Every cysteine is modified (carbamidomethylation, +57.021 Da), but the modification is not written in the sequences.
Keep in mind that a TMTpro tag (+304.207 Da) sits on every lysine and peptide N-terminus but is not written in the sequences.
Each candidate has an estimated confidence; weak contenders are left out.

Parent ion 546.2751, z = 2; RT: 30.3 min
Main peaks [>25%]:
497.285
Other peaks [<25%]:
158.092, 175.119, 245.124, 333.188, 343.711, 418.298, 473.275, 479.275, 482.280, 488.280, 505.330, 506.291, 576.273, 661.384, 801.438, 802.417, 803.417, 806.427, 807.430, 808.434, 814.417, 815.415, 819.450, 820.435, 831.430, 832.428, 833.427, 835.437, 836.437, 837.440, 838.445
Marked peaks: 175.12 y1 +R, 333.19 y3 +AS, 418.30 b1 +L, 505.33 b2 +S, 158.09 y1-NH3, 245.12 y2-NH3, 576.27 y6-H3PO4, 661.38 b4-H3PO4, 819.45 b6-H3PO4, 497.29 precursor-H3PO4(2+)
Likeliest peptide: LSSS(+79.97)ASR
Estimated confidence: 45%
Next best: LSS(+79.97)SASR (40%); LS(+79.97)SSASR (15%)
These differ only in where the modification sits.
Taxon: Homo sapiens

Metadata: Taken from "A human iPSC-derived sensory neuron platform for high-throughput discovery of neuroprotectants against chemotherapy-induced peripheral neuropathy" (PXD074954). Sample source (organism): Homo sapiens. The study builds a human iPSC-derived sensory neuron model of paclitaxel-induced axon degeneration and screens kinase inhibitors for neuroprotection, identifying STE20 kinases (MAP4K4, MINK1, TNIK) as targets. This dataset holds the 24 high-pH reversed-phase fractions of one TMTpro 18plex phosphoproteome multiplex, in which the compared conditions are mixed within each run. Sample conditions: run type: fraction series; extract: Fe-NTA phosphopeptide enrichment; fraction: 16. Digestion protease: trypsin. Measured on Orbitrap Ascend (HCD).